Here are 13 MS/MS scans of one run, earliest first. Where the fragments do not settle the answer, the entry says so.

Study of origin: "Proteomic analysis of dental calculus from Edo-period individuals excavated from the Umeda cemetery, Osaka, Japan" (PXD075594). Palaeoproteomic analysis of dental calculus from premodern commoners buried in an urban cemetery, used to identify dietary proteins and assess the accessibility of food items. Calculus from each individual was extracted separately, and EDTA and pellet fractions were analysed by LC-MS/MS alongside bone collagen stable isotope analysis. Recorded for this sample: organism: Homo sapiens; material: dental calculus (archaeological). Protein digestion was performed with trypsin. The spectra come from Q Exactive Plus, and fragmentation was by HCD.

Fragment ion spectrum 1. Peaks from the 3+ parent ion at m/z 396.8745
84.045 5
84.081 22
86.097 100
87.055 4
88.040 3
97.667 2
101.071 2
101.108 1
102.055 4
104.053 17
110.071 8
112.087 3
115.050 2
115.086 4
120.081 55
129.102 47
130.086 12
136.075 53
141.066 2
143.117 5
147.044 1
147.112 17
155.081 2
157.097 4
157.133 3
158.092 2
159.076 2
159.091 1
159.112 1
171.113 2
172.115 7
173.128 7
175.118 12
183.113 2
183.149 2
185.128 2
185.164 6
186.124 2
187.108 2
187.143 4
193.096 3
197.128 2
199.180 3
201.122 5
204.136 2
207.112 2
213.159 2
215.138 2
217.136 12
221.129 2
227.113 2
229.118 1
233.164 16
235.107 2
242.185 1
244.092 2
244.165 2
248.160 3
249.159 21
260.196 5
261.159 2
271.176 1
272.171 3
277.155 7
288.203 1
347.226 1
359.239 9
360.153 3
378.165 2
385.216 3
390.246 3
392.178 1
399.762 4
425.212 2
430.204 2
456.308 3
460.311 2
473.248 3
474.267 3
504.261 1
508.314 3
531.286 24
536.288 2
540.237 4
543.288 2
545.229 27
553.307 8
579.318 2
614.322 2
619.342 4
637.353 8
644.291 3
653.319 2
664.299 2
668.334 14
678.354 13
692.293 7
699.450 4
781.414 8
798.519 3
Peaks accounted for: imm(K-NH3) (84.081), imm(L/I) (86.097), imm(D) (88.040), imm(K) (101.108), imm(M) (104.053), imm(R-NH3) (112.087), y1-H2O (129.102), y1-NH3 (130.086), imm(Y) (136.075), y1 (147.112), a2 (217.136), y4²⁺ (277.155), y3 (390.246), internal YLD (392.178), y4-NH3 (536.288), y4 (553.307), y5 (668.334), y6 (781.414)
Top candidate: MLYLDYSRK, probability 70%; alternatively something else, probability 30%

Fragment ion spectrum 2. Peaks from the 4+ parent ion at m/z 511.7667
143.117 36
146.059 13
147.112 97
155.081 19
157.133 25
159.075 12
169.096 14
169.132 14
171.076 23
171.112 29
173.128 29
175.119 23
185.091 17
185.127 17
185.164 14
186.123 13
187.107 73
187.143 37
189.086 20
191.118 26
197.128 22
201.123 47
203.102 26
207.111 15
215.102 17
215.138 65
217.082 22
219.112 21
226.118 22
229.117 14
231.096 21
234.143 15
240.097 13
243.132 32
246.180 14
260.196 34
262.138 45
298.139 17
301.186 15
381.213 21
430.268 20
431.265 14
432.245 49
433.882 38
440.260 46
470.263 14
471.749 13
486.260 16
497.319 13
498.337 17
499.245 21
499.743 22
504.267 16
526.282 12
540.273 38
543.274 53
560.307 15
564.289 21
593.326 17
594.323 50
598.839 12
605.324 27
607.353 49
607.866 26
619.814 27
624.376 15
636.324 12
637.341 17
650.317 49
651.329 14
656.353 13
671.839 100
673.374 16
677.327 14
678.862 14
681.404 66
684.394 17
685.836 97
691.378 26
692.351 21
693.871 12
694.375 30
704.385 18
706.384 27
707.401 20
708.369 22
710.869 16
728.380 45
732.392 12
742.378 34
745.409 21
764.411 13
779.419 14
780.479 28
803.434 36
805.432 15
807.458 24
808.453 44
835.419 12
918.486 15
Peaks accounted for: y1 (147.112), y2 (262.138), y4 (432.245), b10³⁺ (433.882), b7²⁺ (471.749), b4-NH3 (526.282), b8²⁺ (540.273), y5-NH3 (543.274), y5 (560.307), b10²⁺ (650.317), y6-NH3 (656.353), b11-NH3²⁺ (677.327), b11²⁺ (685.836), b12²⁺ (742.378)
Top candidate: SWRLNERHYGALQGLDK as its M+1 isotope, probability 90%; alternatively SWRLNERHYGALQ[Deamidated]GLDK, probability 5%
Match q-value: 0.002

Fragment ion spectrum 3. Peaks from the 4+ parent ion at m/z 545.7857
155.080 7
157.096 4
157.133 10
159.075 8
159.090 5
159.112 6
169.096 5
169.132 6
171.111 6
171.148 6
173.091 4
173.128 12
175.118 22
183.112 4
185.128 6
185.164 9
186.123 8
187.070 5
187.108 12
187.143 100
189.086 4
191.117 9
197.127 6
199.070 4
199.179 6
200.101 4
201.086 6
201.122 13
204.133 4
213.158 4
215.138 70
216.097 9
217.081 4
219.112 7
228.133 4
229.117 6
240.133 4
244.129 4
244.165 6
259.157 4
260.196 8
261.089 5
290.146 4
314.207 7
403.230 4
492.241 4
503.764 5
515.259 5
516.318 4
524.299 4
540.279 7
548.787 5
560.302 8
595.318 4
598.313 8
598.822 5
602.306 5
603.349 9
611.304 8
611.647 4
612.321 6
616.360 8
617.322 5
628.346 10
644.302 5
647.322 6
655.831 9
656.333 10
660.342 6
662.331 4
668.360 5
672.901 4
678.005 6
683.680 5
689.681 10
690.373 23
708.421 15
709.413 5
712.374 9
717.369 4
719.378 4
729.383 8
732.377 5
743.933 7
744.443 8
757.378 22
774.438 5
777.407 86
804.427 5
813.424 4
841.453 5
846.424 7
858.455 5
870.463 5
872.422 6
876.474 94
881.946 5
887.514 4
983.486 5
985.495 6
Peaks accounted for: b3²⁺ (186.123), a2 (187.143), b2-H2O (197.127), y2-H2O (200.101), y2-NH3 (201.086), b2 (215.138), y8²⁺ (492.241), internal TREQ (515.259), y9-NH3²⁺ (540.279), y9²⁺ (548.787), y10²⁺ (598.313), b5-NH3 (611.304), b5 (628.346), y11-NH3²⁺ (647.322), y11²⁺ (655.831), y11²⁺+i (656.333), y17³⁺ (689.681), y12²⁺ (712.374), a6 (729.383), b6 (757.378), y7 (846.424), b7 (870.463), y8 (983.486), b8 (985.495)
Top candidate: LTREQQ[Deamidated]LDVLHRTFHSQA, probability 80%; alternatively LTREQ[Deamidated]QLDVLHRTFHSQA, probability 15%

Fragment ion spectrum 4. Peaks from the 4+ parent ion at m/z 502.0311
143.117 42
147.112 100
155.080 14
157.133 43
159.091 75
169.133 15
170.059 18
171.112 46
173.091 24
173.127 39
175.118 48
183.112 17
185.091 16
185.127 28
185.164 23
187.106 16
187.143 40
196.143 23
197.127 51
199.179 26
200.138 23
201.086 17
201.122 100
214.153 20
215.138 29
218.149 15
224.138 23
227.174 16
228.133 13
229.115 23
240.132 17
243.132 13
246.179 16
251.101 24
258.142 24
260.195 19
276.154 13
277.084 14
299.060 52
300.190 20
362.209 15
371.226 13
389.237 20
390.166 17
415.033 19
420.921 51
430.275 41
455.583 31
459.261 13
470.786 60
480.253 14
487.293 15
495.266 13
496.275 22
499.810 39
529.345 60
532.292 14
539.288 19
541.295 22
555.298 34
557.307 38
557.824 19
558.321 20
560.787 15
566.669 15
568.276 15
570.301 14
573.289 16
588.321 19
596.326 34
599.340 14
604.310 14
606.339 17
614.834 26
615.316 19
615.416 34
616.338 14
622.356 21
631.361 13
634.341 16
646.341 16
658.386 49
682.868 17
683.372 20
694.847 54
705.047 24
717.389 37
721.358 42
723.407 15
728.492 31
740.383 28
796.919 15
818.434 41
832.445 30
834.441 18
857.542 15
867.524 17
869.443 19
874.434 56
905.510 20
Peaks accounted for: y1 (175.118), a2 (214.153), b2-H2O (224.138), y4 (430.275), y12³⁺ (455.583), y5 (529.345), b10-H2O²⁺ (532.292), y15³⁺ (555.298), y16³⁺ (588.321), b11-H2O²⁺ (596.326), b6-H2O (622.356), y6 (658.386), y12²⁺ (682.868), y12²⁺+i (683.372), y13²⁺ (740.383), y14²⁺ (796.919), y15²⁺ (832.445)
Top candidate: QLVAIDERGVQHEVALAR as its M+1 isotope, probability 99%
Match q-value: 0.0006

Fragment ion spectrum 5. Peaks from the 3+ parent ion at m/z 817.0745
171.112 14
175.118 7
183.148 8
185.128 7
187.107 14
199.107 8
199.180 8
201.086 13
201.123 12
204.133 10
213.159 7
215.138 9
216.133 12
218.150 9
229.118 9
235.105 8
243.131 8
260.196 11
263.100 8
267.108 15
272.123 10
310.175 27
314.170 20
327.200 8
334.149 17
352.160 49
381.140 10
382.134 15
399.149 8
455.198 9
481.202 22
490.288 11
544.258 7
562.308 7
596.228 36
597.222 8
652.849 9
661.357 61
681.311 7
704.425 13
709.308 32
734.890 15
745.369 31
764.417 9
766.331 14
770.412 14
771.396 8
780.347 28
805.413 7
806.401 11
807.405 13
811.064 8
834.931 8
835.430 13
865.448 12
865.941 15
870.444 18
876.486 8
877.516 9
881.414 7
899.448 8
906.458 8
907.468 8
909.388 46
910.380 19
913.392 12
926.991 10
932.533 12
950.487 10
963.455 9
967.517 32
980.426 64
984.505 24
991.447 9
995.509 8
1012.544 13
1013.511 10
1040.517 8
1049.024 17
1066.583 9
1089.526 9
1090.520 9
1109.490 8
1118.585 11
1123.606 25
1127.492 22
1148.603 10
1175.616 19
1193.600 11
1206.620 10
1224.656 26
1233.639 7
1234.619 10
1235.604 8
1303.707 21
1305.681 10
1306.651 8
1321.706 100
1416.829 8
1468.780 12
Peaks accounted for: internal PT-CO (171.112), internal LA (185.128), a2 (187.107), internal PT (199.107), internal AE (201.086), internal DL-CO (201.123), internal TL (215.138), internal DL (229.118), internal HE (267.108), internal AEA (272.123), y2 (310.175), internal LAE (314.170), b3-H2O (334.149), b3 (352.160), internal HED (382.134), b8²⁺ (455.198), b4 (481.202), y10²⁺ (562.308), b5 (596.228), y12-NH3²⁺ (652.849), y12²⁺ (661.357), b6 (709.308), y13²⁺ (734.890), y20³⁺ (745.369), y14²⁺ (770.412), b7 (780.347), parent-NH3³⁺ (811.064), y15²⁺ (834.931), y15²⁺+i (835.430), y16²⁺ (870.444), b8 (909.388), y17²⁺ (926.991), y8-NH3 (950.487), y8 (967.517), b9 (980.426), y18²⁺ (984.505), y19-NH3²⁺ (1040.517), y19²⁺ (1049.024), y9 (1066.583), b10-H2O (1109.490), y10 (1123.606), b10 (1127.492), y11 (1224.656), y12-H2O (1303.707), y12 (1321.706), y13 (1468.780)
Top candidate: DVHEDLAEAFPTGVGTRETLYK as its M+1 isotope, probability 99%
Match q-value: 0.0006

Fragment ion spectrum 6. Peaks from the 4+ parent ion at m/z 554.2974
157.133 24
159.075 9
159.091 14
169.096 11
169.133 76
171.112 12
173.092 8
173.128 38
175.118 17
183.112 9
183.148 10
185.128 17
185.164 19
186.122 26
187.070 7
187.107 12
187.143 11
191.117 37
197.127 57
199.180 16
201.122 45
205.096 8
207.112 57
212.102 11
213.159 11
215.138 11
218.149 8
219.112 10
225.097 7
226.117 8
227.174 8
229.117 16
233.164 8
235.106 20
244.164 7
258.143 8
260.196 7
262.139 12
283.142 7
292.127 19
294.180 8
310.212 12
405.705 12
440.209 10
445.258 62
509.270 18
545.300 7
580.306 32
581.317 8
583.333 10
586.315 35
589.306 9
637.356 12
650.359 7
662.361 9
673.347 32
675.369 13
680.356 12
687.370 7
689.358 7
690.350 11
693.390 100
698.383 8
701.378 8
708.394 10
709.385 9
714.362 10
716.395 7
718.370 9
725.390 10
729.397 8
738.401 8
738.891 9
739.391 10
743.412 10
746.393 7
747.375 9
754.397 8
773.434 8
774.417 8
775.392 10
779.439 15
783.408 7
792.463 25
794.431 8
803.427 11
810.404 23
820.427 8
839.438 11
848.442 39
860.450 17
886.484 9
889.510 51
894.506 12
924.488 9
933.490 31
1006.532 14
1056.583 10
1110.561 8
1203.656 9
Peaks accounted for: a2 (173.128), b2-H2O (183.112), b2 (201.122), y2 (262.139), internal SFG (292.127), y7²⁺ (405.705), internal PNID (440.209), y5 (586.315), y6 (673.347), b8 (803.427), y7 (810.404), y15-H2O²⁺ (839.438), y15²⁺ (848.442), y17-H2O²⁺ (924.488), y17²⁺ (933.490), y9 (1006.532)
Top candidate: ISFGIGVERTFPVHSPNIDK as its M+1 isotope, probability 90%
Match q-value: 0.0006

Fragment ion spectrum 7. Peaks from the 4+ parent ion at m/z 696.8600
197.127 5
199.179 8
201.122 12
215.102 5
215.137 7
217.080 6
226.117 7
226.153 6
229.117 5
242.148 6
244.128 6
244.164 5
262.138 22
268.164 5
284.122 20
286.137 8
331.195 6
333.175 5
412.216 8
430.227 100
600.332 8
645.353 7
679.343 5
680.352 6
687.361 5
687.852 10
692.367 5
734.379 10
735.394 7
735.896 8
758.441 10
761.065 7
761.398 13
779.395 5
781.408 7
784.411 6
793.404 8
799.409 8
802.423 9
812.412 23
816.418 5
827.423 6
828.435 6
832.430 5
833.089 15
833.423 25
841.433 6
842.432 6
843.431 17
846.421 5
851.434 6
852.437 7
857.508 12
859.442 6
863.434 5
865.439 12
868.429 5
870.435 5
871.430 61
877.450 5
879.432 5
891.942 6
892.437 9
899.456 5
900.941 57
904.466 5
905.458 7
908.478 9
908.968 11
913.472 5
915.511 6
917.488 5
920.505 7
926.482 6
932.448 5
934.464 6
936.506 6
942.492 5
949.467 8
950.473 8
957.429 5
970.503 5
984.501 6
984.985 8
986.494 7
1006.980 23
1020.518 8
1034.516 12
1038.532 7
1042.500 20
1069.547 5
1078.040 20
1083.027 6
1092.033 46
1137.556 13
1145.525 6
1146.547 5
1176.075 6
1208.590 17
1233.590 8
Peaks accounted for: y2-H2O (244.128), y2 (262.138), internal AVP (268.164), internal PDA (284.122), b3 (286.137), y3 (333.175), y4-H2O (412.216), y4 (430.227), y6 (600.332), y19³⁺ (680.352), y13²⁺ (734.379), y21³⁺ (761.065), y21³⁺+i (761.398), y22³⁺ (799.409), y8 (812.412), y23³⁺ (833.089), y23³⁺+i (833.423), b16-NH3²⁺ (870.435), y24³⁺ (871.430), b25³⁺ (879.432), y17²⁺ (913.472), b19²⁺ (1034.516), b20-H2O²⁺ (1083.027), b20²⁺ (1092.033), b11 (1145.525)
Top candidate: AVDTDLERGTSAVWVRVDPDAVPADK as its M+2 isotope, probability 99%
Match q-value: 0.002

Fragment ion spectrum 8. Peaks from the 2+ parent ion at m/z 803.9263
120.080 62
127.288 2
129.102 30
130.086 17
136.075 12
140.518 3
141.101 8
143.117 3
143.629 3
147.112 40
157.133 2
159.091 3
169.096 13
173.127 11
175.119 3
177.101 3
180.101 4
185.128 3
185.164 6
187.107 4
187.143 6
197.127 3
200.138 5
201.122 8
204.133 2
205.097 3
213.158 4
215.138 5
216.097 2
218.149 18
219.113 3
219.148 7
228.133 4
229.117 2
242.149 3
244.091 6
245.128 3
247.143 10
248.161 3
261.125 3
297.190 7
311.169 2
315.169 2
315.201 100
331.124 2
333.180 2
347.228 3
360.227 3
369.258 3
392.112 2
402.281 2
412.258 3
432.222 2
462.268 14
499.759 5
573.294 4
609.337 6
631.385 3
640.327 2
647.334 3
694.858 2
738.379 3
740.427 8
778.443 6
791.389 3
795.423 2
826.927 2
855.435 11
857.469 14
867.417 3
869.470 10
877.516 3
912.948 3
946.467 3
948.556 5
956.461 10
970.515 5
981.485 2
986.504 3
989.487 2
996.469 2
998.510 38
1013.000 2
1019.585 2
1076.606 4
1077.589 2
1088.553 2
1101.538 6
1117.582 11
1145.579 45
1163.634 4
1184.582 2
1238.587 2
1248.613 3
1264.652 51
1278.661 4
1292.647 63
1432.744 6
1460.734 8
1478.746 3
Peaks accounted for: imm(F) (120.080), y1-H2O (129.102), y1-NH3 (130.086), internal PA-CO (141.101), y1 (147.112), internal PA (169.096), a2 (185.164), y2-H2O (200.138), y2-NH3 (201.122), b2 (213.158), y2 (218.149), internal FP (245.128), y3-H2O (297.190), y3 (315.201), b3 (369.258), y4 (462.268), b8²⁺ (499.759), b9²⁺ (573.294), y5 (609.337), y6 (738.379), b6 (740.427), y7 (867.417), b7 (869.470), a8 (970.515), b8-NH3 (981.485), y8 (996.469), b8 (998.510), a9 (1117.582), b9 (1145.579), y10 (1238.587), a10 (1264.652), b10 (1292.647), a12 (1432.744), b12 (1460.734)
Top candidate: VLREIQ[Deamidated]EEFFPAK, probability 99%
Error: -1.4 ppm
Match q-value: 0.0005

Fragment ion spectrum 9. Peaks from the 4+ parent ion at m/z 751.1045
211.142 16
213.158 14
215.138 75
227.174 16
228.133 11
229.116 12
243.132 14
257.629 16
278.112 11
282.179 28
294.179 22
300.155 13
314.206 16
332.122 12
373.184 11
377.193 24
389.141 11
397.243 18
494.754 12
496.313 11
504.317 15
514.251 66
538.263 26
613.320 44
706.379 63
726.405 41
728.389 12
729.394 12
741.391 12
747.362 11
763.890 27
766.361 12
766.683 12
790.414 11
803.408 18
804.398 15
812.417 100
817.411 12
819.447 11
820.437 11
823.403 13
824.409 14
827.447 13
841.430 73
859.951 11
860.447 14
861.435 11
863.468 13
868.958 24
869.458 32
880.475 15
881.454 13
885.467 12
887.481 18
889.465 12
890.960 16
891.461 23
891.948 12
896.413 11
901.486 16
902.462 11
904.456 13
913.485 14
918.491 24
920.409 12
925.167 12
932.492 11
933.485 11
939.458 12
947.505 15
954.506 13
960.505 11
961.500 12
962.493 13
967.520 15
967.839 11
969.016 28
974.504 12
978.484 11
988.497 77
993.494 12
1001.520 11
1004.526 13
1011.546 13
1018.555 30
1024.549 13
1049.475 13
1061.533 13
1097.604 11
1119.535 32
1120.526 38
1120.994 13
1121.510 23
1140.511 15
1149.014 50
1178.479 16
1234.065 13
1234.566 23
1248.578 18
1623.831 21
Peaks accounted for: internal GIG (228.133), y4²⁺ (257.629), internal GYG (278.112), internal LEG (300.155), y3 (377.193), y8²⁺ (494.754), y4 (514.251), y5 (613.320), y6 (726.405), y7-NH3 (824.409), y7 (841.430), y23³⁺ (896.413), y15-H2O²⁺ (920.409), y8 (988.497), y9 (1119.535), y19-NH3²⁺ (1140.511), y19²⁺ (1149.014), y21²⁺ (1234.065), y21²⁺+i (1234.566), y10 (1248.578)
Top candidate: ALEGYGIGPERYSTEEEMFDLVHAMR as its M+1 isotope, probability 90%
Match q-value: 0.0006

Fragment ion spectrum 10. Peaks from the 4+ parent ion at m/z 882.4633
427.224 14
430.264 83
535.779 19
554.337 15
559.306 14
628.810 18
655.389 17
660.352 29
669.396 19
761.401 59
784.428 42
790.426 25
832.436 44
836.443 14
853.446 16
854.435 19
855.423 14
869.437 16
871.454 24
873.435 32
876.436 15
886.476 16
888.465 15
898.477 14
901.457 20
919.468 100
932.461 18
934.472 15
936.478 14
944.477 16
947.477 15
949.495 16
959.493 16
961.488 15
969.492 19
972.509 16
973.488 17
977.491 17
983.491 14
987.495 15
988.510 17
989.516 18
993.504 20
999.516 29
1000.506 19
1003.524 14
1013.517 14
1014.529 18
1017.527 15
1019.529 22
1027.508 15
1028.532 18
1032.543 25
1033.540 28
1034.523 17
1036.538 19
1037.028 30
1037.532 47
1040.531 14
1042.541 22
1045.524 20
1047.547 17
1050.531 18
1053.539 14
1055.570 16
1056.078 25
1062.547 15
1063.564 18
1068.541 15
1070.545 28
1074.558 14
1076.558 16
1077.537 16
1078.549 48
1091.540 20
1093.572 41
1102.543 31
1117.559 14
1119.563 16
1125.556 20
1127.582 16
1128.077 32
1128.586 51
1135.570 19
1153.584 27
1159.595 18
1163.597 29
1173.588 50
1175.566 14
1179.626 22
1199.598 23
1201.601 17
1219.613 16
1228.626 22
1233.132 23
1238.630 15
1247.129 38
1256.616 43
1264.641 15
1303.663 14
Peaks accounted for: b9-H2O²⁺ (427.224), y4 (430.264), b11²⁺ (535.779), b6 (554.337), y5 (559.306), b13²⁺ (628.810), b7 (655.389), y6 (660.352), y7 (761.401), b8 (784.428), y8 (832.436), b9-H2O (853.446), b9-NH3 (854.435), b24³⁺ (869.437), b9 (871.454), y9-H2O (901.457), y9 (919.468), b19²⁺ (972.509), y17²⁺ (993.504), b10 (999.516), y10-H2O (1014.529), b20-NH3²⁺ (1028.532), y10 (1032.543), y10+i (1033.540), b20²⁺ (1037.028), b20²⁺+i (1037.532), b11-NH3 (1053.539), b11 (1070.545), y19²⁺ (1078.549), b21²⁺ (1093.572), y21²⁺ (1163.597), b22²⁺ (1173.588), y11 (1179.626), b12 (1199.598), y22-NH3²⁺ (1219.613), a13 (1228.626), b23²⁺ (1247.129), b13 (1256.616), b24²⁺ (1303.663)
Top candidate: AARIAATESQAEGIGLFRTELC[Carbamidomethyl]FLSATTEPSVK as its M+2 isotope, probability 90%
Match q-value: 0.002

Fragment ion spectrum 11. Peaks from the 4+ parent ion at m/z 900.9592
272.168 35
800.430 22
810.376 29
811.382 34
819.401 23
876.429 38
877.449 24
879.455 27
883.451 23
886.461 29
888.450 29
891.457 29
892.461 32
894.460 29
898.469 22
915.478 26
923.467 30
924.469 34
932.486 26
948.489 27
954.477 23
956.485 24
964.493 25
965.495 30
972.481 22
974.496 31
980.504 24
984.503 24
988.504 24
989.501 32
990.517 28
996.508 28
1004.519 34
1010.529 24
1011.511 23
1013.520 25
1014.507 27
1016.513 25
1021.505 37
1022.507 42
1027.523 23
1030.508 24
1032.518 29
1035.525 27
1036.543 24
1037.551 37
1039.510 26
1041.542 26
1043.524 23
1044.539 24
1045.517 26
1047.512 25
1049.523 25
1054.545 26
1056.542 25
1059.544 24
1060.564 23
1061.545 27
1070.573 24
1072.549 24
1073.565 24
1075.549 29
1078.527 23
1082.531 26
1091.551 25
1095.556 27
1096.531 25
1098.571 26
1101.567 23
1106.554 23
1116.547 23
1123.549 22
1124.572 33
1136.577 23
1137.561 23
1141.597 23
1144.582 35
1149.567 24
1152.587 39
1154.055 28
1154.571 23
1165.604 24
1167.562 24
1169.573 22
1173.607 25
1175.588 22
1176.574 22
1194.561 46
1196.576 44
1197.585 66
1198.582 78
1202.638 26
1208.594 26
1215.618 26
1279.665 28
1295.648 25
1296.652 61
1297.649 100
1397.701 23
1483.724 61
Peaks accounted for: no assignments
Top candidate: unknown

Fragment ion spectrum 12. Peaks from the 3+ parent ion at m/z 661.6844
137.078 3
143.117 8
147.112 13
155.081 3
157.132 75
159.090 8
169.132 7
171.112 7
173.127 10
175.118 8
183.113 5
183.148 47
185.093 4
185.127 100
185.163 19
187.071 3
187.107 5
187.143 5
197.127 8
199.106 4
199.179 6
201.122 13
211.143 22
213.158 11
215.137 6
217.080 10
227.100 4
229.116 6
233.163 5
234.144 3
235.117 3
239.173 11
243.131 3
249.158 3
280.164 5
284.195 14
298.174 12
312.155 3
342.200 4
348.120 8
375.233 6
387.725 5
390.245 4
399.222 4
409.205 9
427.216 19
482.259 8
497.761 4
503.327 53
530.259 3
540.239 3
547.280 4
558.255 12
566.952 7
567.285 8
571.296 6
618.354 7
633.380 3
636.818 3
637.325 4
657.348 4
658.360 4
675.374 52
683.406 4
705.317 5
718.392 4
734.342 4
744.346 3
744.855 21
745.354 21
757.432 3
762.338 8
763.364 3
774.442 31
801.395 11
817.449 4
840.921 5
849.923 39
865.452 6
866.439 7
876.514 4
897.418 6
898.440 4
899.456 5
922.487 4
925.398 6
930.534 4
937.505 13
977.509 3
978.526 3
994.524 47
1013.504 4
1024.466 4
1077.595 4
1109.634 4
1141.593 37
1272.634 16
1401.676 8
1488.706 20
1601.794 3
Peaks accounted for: y1 (147.112), a2 (157.132), internal VP-CO (169.132), internal LS-CO (173.127), internal LS-H2O (183.113), internal PL-CO (183.148), b2 (185.127), internal LV-CO (185.163), internal VP (197.127), internal LS (201.122), internal PL (211.143), internal LV (213.158), internal SE (217.080), internal DL (229.116), y2 (234.144), internal PLS-H2O (280.164), b3 (284.195), internal PLS (298.174), internal SEM (348.120), y7²⁺ (387.725), y3 (390.245), internal PLSE (427.216), y9²⁺ (497.761), y4 (503.327), internal PLSEM (558.255), y15³⁺ (566.952), y15³⁺+i (567.285), y10²⁺ (571.296), y5 (618.354), y11²⁺ (636.818), y11²⁺+i (637.325), y6 (675.374), y13²⁺ (744.855), y13²⁺+i (745.354), y7 (774.442), y14²⁺ (801.395), y15-H2O²⁺ (840.921), y15²⁺ (849.923), b16-NH3²⁺ (866.439), y16²⁺ (899.456), y8 (937.505), y9 (994.524), y10 (1141.593), y11 (1272.634), y12 (1401.676), y13 (1488.706), y14 (1601.794)
Top candidate: ALVPLSEMFGYVGDLRSK as its M+1 isotope, probability 99%
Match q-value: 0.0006

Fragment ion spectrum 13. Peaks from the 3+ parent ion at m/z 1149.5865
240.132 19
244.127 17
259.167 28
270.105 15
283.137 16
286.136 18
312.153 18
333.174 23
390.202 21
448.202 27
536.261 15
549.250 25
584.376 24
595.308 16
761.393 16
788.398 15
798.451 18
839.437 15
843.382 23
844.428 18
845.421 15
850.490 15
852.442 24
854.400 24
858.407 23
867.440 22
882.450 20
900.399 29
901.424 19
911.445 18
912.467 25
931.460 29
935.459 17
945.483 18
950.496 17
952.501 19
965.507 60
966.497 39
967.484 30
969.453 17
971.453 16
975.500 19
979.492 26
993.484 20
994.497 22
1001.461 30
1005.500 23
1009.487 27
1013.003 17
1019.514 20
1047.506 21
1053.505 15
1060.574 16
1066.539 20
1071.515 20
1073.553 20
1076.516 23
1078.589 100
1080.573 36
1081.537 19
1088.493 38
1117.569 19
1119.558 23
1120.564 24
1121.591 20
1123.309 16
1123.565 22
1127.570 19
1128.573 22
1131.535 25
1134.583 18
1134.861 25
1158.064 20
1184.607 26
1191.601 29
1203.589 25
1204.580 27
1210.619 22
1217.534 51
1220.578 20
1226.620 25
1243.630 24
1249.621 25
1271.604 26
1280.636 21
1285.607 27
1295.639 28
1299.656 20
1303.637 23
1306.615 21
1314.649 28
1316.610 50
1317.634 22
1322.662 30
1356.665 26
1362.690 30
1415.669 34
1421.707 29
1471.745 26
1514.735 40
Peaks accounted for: internal NPA (283.137), y3 (333.174), y4 (448.202), y5 (549.250), y7 (843.382), b8 (850.490), b16²⁺ (852.442), y8 (900.399), b9 (965.507), b18²⁺ (966.497), y9 (1001.461), y19-H2O²⁺ (1005.500), b10-H2O (1060.574), b10 (1078.589), y10 (1088.493), y11 (1217.534), y12 (1316.610), y13 (1415.669), y14 (1514.735)
Top candidate: VLAQRNPADLPWGDLGVEVVVESTGFFTDGEK as its M+1 isotope, probability 90%
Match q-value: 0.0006